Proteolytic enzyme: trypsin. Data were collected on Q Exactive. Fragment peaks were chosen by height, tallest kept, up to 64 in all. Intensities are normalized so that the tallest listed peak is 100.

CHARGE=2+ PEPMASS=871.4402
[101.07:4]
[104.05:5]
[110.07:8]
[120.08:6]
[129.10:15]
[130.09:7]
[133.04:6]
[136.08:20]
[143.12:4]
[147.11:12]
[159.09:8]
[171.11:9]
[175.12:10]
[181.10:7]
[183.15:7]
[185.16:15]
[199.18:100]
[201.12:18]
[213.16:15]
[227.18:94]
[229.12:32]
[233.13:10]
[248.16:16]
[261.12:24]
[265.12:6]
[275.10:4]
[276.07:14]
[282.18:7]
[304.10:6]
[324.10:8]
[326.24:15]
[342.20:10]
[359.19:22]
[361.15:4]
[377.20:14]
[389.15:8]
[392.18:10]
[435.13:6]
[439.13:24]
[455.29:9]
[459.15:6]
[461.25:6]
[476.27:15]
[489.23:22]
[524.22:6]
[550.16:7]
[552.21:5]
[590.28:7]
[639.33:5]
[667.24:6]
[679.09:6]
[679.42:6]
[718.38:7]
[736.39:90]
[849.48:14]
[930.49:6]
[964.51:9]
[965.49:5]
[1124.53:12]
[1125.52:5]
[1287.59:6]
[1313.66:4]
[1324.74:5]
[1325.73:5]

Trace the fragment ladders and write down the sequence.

At charge 2+, a precursor m/z of 871.4402 gives a neutral mass of 1740.866 Da.

In the y series, reading runs from the C-terminus and begins at water plus a proton (19.018):
y1 147.11: +128.09 = K
y2 248.16: +101.05 = T
y3 377.20: +129.04 = E
y4 476.27: +99.07 = V
y5 639.33: +163.06 = Y
y6 736.39: +97.06 = P
y7 849.48: +113.09 = L/I
y8 964.51: +115.03 = D
y9 1124.53: +160.02 = C(+57.02)
y10 1287.59: +163.06 = Y
Spacing between the final y ion and MH+: 454.28 = a stretch that the mass alone does not identify

We read the b series from the N-terminus, starting from a proton (1.007):
b2 227.18: +226.17 = perhaps L/I + L/I
b3 326.24: +99.06 = V
b4 455.29: +129.05 = E

Partial sequence: (226.17 Da)VEYC[+57.0215]DLPYVETK. L stands for leucine or isoleucine, which have the same mass.

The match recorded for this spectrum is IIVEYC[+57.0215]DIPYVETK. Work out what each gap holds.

- II: calculated 226.168, observed 226.17
Peptide mass: 1740.864 Da (calculated).

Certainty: confident
Explained peaks: 129.10 y1-H2O | 130.09 y1-NH3 | 133.04 immonium C(cam) | 136.08 immonium Y | 147.11 y1 | 185.16 int(IV-CO) | 199.18 a2 | 201.12 int(VE-CO) | 213.16 int(IV) | 227.18 b2 | 229.12 int(VE) | 233.13 int(PY-CO) | 248.16 y2 | 261.12 int(PY) | 276.07 int(C[+57.0215]D) | 324.10 int(YC[+57.0215]) | 326.24 b3 | 342.20 int(IVE) | 359.19 y3-H2O | 377.20 y3 | 389.15 int(C[+57.0215]DI) | 392.18 int(VEY) | 439.13 int(YC[+57.0215]D) | 455.29 b4 | 476.27 y4 | 489.23 int(DIPY) | 552.21 int(VEYC[+57.0215]) | 590.28 int(PYVET) | 639.33 y5 | 718.38 y6-H2O | 736.39 y6 | 849.48 y7 | 964.51 y8 | 1124.53 y9 | 1287.59 y10